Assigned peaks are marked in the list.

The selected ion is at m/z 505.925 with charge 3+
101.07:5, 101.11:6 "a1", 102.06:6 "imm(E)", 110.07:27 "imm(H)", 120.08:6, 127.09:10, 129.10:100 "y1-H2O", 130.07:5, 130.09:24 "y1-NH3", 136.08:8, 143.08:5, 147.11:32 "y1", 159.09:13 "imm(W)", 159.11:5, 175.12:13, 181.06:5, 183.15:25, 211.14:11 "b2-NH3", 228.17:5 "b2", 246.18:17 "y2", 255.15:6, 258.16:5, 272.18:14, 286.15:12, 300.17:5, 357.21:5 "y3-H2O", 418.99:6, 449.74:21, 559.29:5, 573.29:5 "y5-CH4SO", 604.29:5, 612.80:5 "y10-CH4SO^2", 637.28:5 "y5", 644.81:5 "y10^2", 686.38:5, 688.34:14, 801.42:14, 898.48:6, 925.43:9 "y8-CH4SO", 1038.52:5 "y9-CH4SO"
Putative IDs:
1. KVWLTNHM[+15.9949]DEVK (0.90)
Modifications: oxidation on M8; Formula: C67H106N18O20S; Calculated mass: 1514.7551 Da; Cleavages seen: 4 of 11; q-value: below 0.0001; Organism: Drosophila melanogaster; Precursor neutral mass: 1514.753 Da; Residues the ladder does not order: K1-V2, W3-H7, M8-E10

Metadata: Species: Drosophila melanogaster. The protease here was trypsin. MS instrument: Q Exactive | fragmentation: HCD.